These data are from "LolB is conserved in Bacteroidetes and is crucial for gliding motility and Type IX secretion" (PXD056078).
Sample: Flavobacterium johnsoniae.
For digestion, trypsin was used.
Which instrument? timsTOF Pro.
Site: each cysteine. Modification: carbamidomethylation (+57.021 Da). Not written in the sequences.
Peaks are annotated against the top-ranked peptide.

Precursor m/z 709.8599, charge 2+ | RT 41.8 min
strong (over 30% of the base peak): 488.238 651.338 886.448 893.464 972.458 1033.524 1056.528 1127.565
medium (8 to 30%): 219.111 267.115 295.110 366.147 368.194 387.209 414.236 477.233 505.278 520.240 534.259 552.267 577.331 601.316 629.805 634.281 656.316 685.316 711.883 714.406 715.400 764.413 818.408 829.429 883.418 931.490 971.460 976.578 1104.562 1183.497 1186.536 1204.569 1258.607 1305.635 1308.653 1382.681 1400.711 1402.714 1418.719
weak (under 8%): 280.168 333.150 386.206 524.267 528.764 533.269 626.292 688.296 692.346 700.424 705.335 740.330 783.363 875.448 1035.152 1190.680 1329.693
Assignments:
y4	488.238
y5 +L	601.316
y6 +L	714.406
y7 +D	829.429
y8 +G	886.448
y9 +F	1033.524
y10 +A	1104.562
y12 +SN	1305.635
b4	386.206
b5 +F	533.269
b8 +GDL	818.408
b9 +L	931.490
b4-H2O	368.194
b7-NH3	688.296
a5	505.278
parent	1418.719
Potential peptides:
1. ISNAFGDLLPEDK, 99%
Modifications: none; Molecular formula: C63H99N15O22; Theoretical neutral mass: 1417.7089 Da; Error: -2.6 ppm; Intensity explained: 33%; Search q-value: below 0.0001; Protein match: P-type Zn(2+) transporter (SAMN05444388_104240, A0A1M5MP94); Protein's organism: Flavobacterium johnsoniae; Observed mass: 1417.705 Da; Residues whose order the peaks leave open: S2-N3, P10-K13